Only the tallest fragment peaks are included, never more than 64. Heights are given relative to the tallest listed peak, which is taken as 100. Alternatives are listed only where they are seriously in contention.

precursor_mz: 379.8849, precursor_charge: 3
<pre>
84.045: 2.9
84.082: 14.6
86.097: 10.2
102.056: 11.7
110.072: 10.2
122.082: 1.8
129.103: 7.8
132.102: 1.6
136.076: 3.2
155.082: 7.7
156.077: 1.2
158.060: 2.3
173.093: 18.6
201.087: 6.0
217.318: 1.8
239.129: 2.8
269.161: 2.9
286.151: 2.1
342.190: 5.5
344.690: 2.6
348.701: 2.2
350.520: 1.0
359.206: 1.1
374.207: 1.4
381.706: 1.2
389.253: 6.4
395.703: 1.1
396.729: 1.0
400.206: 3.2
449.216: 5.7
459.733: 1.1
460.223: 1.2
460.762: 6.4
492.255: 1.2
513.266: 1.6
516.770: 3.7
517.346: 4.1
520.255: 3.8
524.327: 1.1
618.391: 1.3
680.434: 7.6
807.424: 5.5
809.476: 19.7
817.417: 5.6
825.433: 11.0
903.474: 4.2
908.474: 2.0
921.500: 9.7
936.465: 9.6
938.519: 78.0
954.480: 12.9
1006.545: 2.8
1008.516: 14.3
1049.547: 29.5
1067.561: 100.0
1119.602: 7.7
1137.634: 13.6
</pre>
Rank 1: REYATKTRI, 90%
Share of listed intensity explained: 17%; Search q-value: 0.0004; Protein match: Growth hormone-inducible transmembrane protein (GHITM, Q9H3K2)
Assigned peaks:
mz,ion
84.082,imm K-NH3
1137.634,precursor
102.056,imm E
86.097,imm L/I
389.253,y3
449.216,b3
517.346,y4
520.255,b4
136.076,imm Y
84.045,imm E-H2O
1006.545,b8
286.151,b2
132.102,y1
374.207,precursor-NH3 3+
618.391,y5
492.255,a4

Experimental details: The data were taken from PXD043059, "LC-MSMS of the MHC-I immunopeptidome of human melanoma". Source organism: Homo sapiens. These are peptides measured without any protease digest. The instrument used was orbitrap.